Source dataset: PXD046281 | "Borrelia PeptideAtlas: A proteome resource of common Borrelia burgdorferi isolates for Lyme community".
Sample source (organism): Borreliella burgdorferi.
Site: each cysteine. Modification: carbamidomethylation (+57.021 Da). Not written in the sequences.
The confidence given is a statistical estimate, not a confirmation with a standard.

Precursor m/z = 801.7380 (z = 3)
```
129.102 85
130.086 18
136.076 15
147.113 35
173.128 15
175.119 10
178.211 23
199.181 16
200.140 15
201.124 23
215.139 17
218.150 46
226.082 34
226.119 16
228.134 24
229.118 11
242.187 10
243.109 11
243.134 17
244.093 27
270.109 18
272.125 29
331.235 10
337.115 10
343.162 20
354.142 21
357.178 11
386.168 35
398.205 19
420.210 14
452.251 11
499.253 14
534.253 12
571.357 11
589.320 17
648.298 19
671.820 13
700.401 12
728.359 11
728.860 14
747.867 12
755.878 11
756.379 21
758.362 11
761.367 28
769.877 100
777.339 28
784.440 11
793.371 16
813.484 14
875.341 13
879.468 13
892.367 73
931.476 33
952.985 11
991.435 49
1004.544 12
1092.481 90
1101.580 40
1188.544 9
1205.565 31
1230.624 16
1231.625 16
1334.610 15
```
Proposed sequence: [+42.0106]-DLN[+0.9840]IKNSKLEITVDENNSDAK 0.95
Modifications: acetylation on the N-terminus and deamidation on N3
Chemical formula: C100H167N27O41
Theoretical neutral mass: 2402.1813 Da
Mass error: +4.5 ppm
Bonds covered: 12 of 20
Measured neutral mass: 2402.192 Da
Order not fixed by the main ion series: D1-I4, K5-L9, S18-D19
Annotation:
```
129.102 85 <y1-H2O>
130.086 18 <y1-NH3>
136.076 15 <n/a>
147.113 35 <y1>
173.128 15 <n/a>
175.119 10 <n/a>
178.211 23 <n/a>
199.181 16 <n/a>
200.140 15 <y2-H2O>
201.124 23 <y2-NH3>
215.139 17 <n/a>
218.150 46 <y2>
226.082 34 <n/a>
226.119 16 <n/a>
228.134 24 <n/a>
229.118 11 <n/a>
242.187 10 <n/a>
243.109 11 <n/a>
243.134 17 <a2>
244.093 27 <n/a>
270.109 18 <n/a>
272.125 29 <n/a>
331.235 10 <n/a>
337.115 10 <n/a>
343.162 20 <n/a>
354.142 21 <n/a>
357.178 11 <n/a>
386.168 35 <n/a>
398.205 19 <n/a>
420.210 14 <y4>
452.251 11 <n/a>
499.253 14 <n/a>
534.253 12 <y5>
571.357 11 <n/a>
589.320 17 <n/a>
648.298 19 <y6>
671.820 13 <n/a>
700.401 12 <n/a>
728.359 11 <n/a>
728.860 14 <n/a>
747.867 12 <n/a>
755.878 11 <n/a>
756.379 21 <n/a>
758.362 11 <n/a>
761.367 28 <n/a>
769.877 100 <n/a>
777.339 28 <y7>
784.440 11 <n/a>
793.371 16 <n/a>
813.484 14 <n/a>
875.341 13 <y8-NH3>
879.468 13 <n/a>
892.367 73 <y8>
931.476 33 <n/a>
952.985 11 <y17^2>
991.435 49 <y9>
1004.544 12 <n/a>
1092.481 90 <y10>
1101.580 40 <n/a>
1188.544 9 <y11-NH3>
1205.565 31 <y11>
1230.624 16 <n/a>
1231.625 16 <n/a>
1334.610 15 <y12>
```